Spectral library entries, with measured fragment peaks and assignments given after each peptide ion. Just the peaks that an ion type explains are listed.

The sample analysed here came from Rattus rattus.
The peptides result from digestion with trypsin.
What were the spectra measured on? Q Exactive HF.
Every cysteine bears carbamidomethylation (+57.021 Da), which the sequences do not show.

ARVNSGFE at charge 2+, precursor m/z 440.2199
72.0816 (6) = immonium V
84.0450 (21) = immonium E-H2O
87.0558 (3) = immonium N
102.0554 (24) = immonium E
120.0810 (100) = immonium F
130.0499 (26) = y1-H2O
148.0603 (55) = y1
202.0821 (2) = int NS
211.1189 (8) = b2-NH3
214.1180 (2) = int VN
228.1455 (4) = b2
255.6433 (3) = b5-H2O^2+
264.6484 (3) = b5^2+
284.1513 (2) = b6-H2O^2+
293.1593 (1) = b6^2+
295.1280 (5) = y2
310.1872 (1) = b3-NH3
327.2124 (1) = b3
500.2946 (4) = a5
510.2773 (3) = b5-H2O
528.2875 (3) = b5
557.3146 (18) = a6
567.2992 (2) = b6-H2O
568.2827 (3) = b6-NH3
585.3100 (32) = b6
704.3837 (29) = a7
732.3729 (4) = b7
Chance of being right: 95%

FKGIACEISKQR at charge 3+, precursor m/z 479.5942
101.1076 (3) = immonium K
102.0556 (14) = immonium E
120.0810 (100) = immonium F
133.0431 (19) = immonium C(cam)
143.1180 (93) = int GI-CO
171.1130 (49) = int GI
175.1192 (30) = y1
204.0807 (7) = int AC-CO
216.1340 (10) = int SK
232.0754 (20) = int AC
242.1495 (12) = int GIA
259.1446 (5) = b2-NH3
262.0858 (7) = int CE-CO
276.1705 (10) = b2
286.1505 (6) = y2-NH3
290.0806 (14) = int CE
303.1776 (19) = y2
361.1185 (11) = int ACE
370.2456 (6) = int KGIA
371.7141 (3) = y6-H2O^2+
402.1836 (3) = int GIAC
403.1651 (4) = int CEI
431.2726 (15) = y3
460.7353 (22) = y7^2+
474.2014 (3) = int IACE
496.2537 (37) = y8^2+
501.2774 (13) = y4-NH3
518.3046 (90) = y4
581.3066 (17) = y10^2+
631.3892 (49) = y5
645.3552 (7) = y11^2+
742.4168 (5) = y6-H2O
760.4312 (40) = y6
903.4286 (4) = y7-NH3
920.4629 (35) = y7
974.4808 (4) = y8-NH3
991.4974 (49) = y8
1161.5955 (5) = y10
Chance of being right: 99%

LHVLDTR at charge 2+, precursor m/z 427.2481
72.0815 (13) = immonium V
86.0969 (37) = immonium L/I
110.0716 (58) = immonium H
175.1187 (15) = y1
209.1395 (18) = int HV-CO
223.1544 (16) = a2
237.1347 (12) = int HV
251.1500 (56) = b2
259.1419 (6) = y2-NH3
276.1664 (100) = y2
350.2158 (6) = b3
370.7060 (6) = y6^2+
504.2768 (18) = y4
603.3446 (27) = y5
Chance of being right: 95%

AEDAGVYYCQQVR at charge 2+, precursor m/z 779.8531
129.0651 (10) = int AG
133.0439 (8) = immonium C(cam)
136.0751 (35) = immonium Y
158.0909 (10) = y1-NH3
159.0761 (13) = int DA-CO
173.0916 (49) = a2
175.1186 (38) = y1
187.0706 (18) = int DA
201.0871 (45) = b2
228.1349 (18) = int QV
244.0920 (24) = int DAG
245.0754 (15) = int ED
274.1869 (19) = y2
298.1039 (18) = b3-H2O
316.1129 (52) = b3
343.1620 (14) = int DAGV
690.3362 (35) = y5
853.4000 (56) = y6
1016.4644 (100) = y7
1115.5295 (16) = y8
1172.5624 (35) = y9
1243.5895 (18) = y10
Chance of being right: 99%

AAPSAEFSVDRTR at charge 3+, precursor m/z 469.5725
102.0552 (21) = immonium E
112.0871 (16) = immonium R-NH3
115.0866 (37) = a2
120.0808 (28) = immonium F
131.0814 (18) = int SA-CO
143.0810 (14) = b2
157.0968 (16) = int PS-CO
159.0755 (10) = int SA
167.0810 (9) = int PS-H2O
173.0920 (10) = int AE-CO
175.1178 (25) = y1
185.0919 (14) = int PS
201.0852 (7) = int AE
216.6373 (16) = y3^2+
288.1185 (11) = int SAE
432.2663 (16) = y3
440.7365 (29) = y7^2+
505.2592 (7) = y8^2+
530.2630 (9) = y4-NH3
540.7717 (23) = y9^2+
575.2860 (15) = y10-H2O^2+
584.2916 (100) = y10^2+
632.8187 (28) = y11^2+
716.3622 (10) = y6-NH3
863.4320 (10) = y7-NH3
Chance of being right: 99%